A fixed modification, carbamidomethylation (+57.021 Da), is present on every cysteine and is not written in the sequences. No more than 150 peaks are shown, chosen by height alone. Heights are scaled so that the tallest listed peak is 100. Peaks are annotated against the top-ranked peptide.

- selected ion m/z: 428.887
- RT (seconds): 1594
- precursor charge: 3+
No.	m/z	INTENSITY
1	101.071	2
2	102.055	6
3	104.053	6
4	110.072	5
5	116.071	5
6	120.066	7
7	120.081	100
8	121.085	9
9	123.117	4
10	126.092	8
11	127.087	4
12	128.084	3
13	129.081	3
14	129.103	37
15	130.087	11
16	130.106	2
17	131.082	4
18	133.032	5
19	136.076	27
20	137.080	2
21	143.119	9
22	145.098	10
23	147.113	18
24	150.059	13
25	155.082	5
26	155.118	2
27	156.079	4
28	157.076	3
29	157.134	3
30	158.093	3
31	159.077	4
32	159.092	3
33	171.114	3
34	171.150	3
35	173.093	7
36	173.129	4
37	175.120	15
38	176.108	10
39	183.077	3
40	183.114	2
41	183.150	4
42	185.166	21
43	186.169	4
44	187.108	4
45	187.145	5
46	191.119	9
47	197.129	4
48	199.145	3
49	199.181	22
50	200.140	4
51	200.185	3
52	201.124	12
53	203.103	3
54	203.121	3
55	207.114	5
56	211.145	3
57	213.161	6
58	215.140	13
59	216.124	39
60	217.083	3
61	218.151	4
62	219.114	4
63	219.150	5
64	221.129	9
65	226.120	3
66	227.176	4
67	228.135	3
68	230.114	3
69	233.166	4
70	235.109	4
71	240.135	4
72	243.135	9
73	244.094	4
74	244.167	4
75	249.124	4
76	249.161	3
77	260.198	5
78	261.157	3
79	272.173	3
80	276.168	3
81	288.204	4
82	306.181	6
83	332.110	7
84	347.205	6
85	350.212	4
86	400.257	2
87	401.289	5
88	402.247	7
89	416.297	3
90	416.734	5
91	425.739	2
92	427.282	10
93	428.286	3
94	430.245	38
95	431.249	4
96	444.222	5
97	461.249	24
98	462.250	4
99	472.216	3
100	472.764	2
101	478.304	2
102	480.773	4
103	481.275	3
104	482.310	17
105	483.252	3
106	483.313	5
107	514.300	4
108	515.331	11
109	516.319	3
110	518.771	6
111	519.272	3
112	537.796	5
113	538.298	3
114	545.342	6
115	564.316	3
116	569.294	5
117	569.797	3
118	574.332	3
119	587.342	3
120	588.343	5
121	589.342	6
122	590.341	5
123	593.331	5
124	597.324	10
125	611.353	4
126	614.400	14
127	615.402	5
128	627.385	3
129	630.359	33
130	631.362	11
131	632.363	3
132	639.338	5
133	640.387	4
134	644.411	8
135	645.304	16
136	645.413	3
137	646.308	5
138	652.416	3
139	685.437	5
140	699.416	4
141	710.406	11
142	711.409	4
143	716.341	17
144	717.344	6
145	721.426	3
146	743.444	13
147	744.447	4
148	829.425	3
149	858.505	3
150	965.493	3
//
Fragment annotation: 147.113 -> y1 +K; 260.198 -> y2 +L; 478.304 -> y4 +AF; 593.331 -> y5 +D; 721.426 -> y6 +K; 425.739 -> y7++ +E; 965.493 -> y8 +D; 483.252 -> y8++; 518.771 -> y9++ +A; 569.294 -> y10++ +T; 249.124 -> b2 +FT; 129.103 -> y1-H2O; 130.087 -> y1-NH3; 416.734 -> y7-H2O++; 221.129 -> a2; 102.055 -> E immonium; 120.081 -> F immonium; 121.085 -> F immonium 13C; 130.106 -> y1-H2O 13C; 519.272 -> y9++ 13C; 569.797 -> y10++ 13C
Hits:
  FTADEKDAFLK (99%)
Modified residues: none | Formula: C59H89N13O19 | Theoretical neutral mass: 1283.6398 Da | Bond coverage: 9 of 10 | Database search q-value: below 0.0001 | Observed mass: 1283.639 Da | Residues whose order the peaks leave open: A8-F9

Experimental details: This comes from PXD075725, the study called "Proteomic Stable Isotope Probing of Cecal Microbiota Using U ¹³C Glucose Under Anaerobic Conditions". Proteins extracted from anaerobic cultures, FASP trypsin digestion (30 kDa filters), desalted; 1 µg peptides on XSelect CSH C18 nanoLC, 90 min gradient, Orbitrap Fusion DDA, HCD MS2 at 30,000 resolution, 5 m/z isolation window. Sample conditions: organism: mouse cecal microbiota; treatment: 100% U-13C glucose labelling; medium: deoxygenated M9 medium with 0.3 g/L sodium thioglycolate; setting: anaerobic incubation. Enzyme: trypsin. Instrument = Orbitrap Fusion Lumos; fragmentation = HCD.